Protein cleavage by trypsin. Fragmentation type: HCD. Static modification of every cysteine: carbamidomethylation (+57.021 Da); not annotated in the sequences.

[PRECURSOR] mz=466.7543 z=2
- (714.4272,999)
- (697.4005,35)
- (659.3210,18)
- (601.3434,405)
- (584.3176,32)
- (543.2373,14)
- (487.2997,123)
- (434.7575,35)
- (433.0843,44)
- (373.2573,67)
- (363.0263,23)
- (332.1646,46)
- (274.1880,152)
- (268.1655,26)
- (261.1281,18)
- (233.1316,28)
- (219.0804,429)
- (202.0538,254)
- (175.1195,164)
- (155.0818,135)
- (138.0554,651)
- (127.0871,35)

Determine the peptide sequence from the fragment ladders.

The precursor sits at m/z 466.7543 with charge 2+, so the neutral mass is 931.494 Da.

The y ladder begins at 19.018 (water plus a proton) and is read from the C-terminus:
y1 175.1195: +156.1017 = R
y2 274.1880: +99.0685 = V
y3 373.2573: +99.0693 = V
y4 487.2997: +114.0424 = N
y5 601.3434: +114.0437 = N
y6 714.4272: +113.0838 = L/I
Subtracting the last y ion from MH+: 218.07 = a gap that could be A + M(+15.99), or M + S

Beginning at a proton (1.007), read the b ions from the N-terminus:
b2 219.0804: +218.0731 = a gap that could be A + M(+15.99), or M + S
b3 332.1646: +113.0842 = L/I
b? 659.3210: +327.1564 = an unresolved gap
(MH+ - H2O) less the final b ion: 255.17 = a gap that could be R + V

Combined: <gap 218.0731>LNNVVR. These steps give only the mass of each gap. L stands for leucine or isoleucine, which have the same mass.

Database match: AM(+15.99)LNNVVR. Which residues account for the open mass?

AM(+15.99) weighs 218.073, for the gap of 218.0731.
The whole peptide comes to 931.491 Da, against 931.494 measured.

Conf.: 0.99
Peak assignments: 175.1195: y1, 274.1880: y2, 373.2573: y3, 487.2997: y4, 601.3434: y5, 714.4272: y6, 219.0804: b2, 332.1646: b3, 659.3210: b6, 584.3176: y5-NH3, 697.4005: y6-NH3, 155.0818: b2-CH4SO, 268.1655: b3-CH4SO, 434.7575: precursor-CH4SO^2+, 233.1316: int M(+15.99)L-CO, 261.1281: int M(+15.99)L